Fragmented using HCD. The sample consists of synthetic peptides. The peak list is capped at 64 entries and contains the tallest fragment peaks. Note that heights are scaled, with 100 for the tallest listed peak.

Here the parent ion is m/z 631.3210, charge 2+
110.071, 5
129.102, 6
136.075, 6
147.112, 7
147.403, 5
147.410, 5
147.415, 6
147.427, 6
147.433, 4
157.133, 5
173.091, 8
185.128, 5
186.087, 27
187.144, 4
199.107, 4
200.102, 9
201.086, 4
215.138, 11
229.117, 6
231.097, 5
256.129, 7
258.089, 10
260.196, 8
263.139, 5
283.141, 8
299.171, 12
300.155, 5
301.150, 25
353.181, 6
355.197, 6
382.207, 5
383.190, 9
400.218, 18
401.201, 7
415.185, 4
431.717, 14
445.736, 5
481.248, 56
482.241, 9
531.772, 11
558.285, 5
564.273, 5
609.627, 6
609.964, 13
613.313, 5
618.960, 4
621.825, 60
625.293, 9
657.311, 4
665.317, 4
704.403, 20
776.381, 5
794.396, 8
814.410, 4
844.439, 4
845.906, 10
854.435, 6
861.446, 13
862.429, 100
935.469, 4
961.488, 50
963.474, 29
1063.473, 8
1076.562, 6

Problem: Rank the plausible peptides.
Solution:
#1 QATVASELWEK (confidence 90%)

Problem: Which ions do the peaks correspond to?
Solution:
147.112: y1 +K
862.429: y7
431.717: y7++
961.488: y8 +V
481.248: y8++
531.772: y9++ +T
200.102: b2 +QA
301.150: b3 +T
400.218: b4 +V
558.285: b6 +AS
129.102: y1-H2O
283.141: b3-H2O
382.207: b4-H2O
383.190: b4-NH3
173.091: internal-AT
401.201: internal-ASEL